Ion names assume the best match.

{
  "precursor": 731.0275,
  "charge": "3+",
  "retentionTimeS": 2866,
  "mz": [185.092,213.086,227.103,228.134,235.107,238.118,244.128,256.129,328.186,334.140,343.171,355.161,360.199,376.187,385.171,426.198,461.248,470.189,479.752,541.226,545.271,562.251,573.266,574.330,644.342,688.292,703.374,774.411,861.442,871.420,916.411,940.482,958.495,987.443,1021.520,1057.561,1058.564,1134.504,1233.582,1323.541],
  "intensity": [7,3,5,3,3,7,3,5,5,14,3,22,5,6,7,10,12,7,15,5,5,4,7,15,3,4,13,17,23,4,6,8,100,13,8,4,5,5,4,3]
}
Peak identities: 958.495 is y9, 861.442 is y8, 355.161 is int(PEQ), 774.411 is y7, 574.330 is y5, 479.752 is y9(2+), 334.140 is b3, 987.443 is b9, 703.374 is y6, 461.248 is y4, 426.198 is int(PEQA), 940.482 is y9-18, 238.118 is int(PSA-18), 185.092 is int(PS), 573.266 is int(PEQAF), 470.189 is int(DPEQ), 385.171 is int(PSAE), 916.411 is b8, 376.187 is int(DFL), 227.103 is int(PE), 360.199 is y3, 256.129 is int(PSA), 1134.504 is b10, 1058.564 is y10 iso1, 1057.561 is y10, 562.251 is b5, 1233.582 is b11, 343.171 is y3-17, 213.086 is int(DP)
Proposed sequence: ADFLDPEQAFVPSAELTANR
Est. probability: 0.99
Elemental formula: C97H147N25O33 | Share of listed intensity explained: 88% | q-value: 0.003 | Protein: Thiol:disulfide interchange protein DsbD (dsbD, Q8KDH5) | Protein positions: 12-31 | Taxon: Chlorobaculum tepidum | Precursor neutral mass: 2190.061 Da | Specificity: one end was not made by the enzyme | Residues whose order the peaks leave open: A1-F3, L4-D5, P6-Q8, A18-R20

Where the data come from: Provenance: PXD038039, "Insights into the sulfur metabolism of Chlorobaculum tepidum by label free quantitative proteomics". Organism: Chlorobaculum tepidum TLS. Experimental condition: material: extracellular sulfur globules; time: 20 hours post incubation. Digestion of the proteins employed trypsin. Peptides were fragmented with HCD.